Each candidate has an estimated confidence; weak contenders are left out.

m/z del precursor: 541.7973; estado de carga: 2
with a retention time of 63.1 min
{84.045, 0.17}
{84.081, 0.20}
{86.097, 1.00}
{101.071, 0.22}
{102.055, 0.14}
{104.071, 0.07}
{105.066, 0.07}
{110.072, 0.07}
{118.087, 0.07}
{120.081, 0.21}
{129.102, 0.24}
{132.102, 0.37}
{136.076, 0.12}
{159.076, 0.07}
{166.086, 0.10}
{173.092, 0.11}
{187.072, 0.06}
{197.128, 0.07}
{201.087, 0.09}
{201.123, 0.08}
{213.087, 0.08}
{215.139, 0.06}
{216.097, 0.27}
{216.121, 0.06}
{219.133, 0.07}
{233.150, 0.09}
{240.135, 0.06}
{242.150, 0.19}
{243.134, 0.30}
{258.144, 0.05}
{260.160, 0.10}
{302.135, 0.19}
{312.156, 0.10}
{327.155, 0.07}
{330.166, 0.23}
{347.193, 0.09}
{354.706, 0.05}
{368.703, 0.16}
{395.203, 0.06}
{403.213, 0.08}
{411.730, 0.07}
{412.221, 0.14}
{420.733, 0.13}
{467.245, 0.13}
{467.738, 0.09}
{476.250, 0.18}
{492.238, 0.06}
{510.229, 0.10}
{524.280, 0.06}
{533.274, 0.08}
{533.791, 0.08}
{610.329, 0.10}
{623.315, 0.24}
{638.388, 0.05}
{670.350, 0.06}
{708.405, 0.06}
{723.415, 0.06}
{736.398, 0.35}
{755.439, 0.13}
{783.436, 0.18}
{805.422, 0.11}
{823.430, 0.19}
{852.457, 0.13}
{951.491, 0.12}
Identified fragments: y1+ (132.102); y2+ (260.160); y3+ (347.193); b2+ (258.144); b3+ (395.203); b4+ (510.229); b5+ (623.315); b5++ (312.156); b6+ (736.398); b6++ (368.703); b7+ (823.430); b7++ (412.221); b8+ (951.491); b8++ (476.250); y2-H2O+ (242.150); y2-NH3+ (243.134); y3-NH3+ (330.166); b2-H2O+ (240.135); b7-H2O+ (805.422); b7-H2O++ (403.213); b8-H2O++ (467.245); b8-NH3++ (467.738); a6+ (708.405); int(LS) (201.123); int(SQ) (216.097); E-H2O immonium (84.045); K-NH3 immonium (84.081); L/I immonium (86.097); Q immonium (101.071); E immonium (102.055); H immonium (110.072)
Proposed peptides: {"KEHDILSQL": 0.99}
Mods: none; Theoretical neutral mass: 1081.5768 Da; Precursor error: +3.0 ppm; Intensity explained: 64%; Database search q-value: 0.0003; Species: Homo sapiens; Order not shown by the fragments: K1-E2

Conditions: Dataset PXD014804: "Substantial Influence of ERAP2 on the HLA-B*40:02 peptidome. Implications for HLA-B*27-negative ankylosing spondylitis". The sample under study is from Homo sapiens. The sample: strain: HMy2.C1R transfected with HLA-B*40:02; material: B lymphoblastoid cells; extract: HLA class I-bound peptides (W6/32 immunoaffinity, acid elution). These are peptides measured without any protease digest. The mass spectrometer used was Q Exactive, with HCD as the fragmentation method.